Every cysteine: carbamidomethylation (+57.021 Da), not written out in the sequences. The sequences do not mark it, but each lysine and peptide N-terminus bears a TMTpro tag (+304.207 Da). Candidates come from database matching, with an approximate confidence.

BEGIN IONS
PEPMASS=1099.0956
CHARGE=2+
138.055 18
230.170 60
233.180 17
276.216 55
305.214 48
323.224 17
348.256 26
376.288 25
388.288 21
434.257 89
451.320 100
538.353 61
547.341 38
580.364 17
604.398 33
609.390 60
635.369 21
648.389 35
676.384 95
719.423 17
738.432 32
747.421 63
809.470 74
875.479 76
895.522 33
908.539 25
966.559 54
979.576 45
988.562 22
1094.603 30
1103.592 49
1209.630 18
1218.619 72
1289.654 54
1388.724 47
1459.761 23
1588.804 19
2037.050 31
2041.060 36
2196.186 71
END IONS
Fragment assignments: 451.32 = y1 +K | 538.35 = y2 +S | 609.39 = y3 +A | 738.43 = y4 +E | 809.47 = y5 +A | 908.54 = y6 +V | 979.58 = y7 +A | 1094.60 = y8 +D | 1209.63 = y9 +D | 434.26 = b1 +E | 547.34 = b2 +L | 676.38 = b3 +E | 747.42 = b4 +A | 875.48 = b5 +Q | 988.56 = b6 +L | 1103.59 = b7 +D | 1218.62 = b8 +D | 1289.65 = b9 +A | 1388.72 = b10 +V | 1459.76 = b11 +A | 1588.80 = b12 +E | 648.39 = a3 | 719.42 = a4 | 305.21 = intact tag
Assignment: ELEAQLDDAVAEASK
Confidence in the match: 0.99
Calculated mass: 2196.1771 Da
Share of listed intensity explained: 69%
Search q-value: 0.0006
Source protein: Serine/threonine-protein kinase MRCK beta (CDC42BPB, Q9Y5S2)
Species: Homo sapiens

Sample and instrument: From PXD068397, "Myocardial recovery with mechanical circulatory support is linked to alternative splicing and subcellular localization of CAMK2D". Origin (species): Homo sapiens. enzyme=trypsin. Source instrument: Q Exactive HF-X. Note that fragments of known charge are reported as if singly charged.